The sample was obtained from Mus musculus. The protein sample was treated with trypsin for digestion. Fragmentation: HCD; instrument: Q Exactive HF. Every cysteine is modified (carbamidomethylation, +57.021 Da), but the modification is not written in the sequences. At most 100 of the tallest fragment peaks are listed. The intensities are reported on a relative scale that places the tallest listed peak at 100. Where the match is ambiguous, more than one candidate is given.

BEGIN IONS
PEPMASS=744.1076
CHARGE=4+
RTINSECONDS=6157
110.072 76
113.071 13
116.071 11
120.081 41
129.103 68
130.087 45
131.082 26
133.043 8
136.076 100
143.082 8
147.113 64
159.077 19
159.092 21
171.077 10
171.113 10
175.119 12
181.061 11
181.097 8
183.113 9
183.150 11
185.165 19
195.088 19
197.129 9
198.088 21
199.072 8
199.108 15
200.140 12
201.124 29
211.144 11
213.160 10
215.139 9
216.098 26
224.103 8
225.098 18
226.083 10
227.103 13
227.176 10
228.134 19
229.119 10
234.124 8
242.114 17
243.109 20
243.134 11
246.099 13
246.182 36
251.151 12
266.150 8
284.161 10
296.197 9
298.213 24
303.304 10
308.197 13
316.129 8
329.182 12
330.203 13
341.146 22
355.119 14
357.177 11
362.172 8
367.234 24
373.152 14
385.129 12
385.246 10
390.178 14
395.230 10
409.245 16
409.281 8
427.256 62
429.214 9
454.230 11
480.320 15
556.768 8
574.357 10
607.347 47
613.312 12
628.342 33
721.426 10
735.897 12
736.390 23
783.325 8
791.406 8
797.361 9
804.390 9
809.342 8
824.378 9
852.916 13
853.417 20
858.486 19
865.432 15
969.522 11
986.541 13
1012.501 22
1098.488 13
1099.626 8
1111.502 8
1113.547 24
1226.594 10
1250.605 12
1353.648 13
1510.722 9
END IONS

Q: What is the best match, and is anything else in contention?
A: ASTNLEWLHGCPPPYHTFEEPTYVK, very high, 99%

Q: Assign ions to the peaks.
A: 136.076 imm(Y); 110.072 imm(H); 129.103 y1-H2O; 147.113 y1; 607.347 y5; 130.087 y1-NH3; 120.081 imm(F); 246.182 y2; 131.082 a2; 1113.547 y9; 736.390 y6; 1012.501 y8; 159.092 imm(W); 853.417 y14^2+ iso1; 159.077 b2; 242.114 b3-H2O; 409.245 y3; 865.432 y7; 355.119 int(HGC); 852.916 y14^2+; 329.182 int(TNL); 1250.605 y10; 357.177 int(NLE); 1510.722 y12; 804.390 y13^2+; 429.214 int(LEW); 362.172 int(PTY); 133.043 imm(C(cam))

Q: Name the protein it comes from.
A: Cytochrome c oxidase subunit 1 (Mtco1, P00397), residues 488 to 512; it is shared, with other genes numbering 3.

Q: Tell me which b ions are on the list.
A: b2.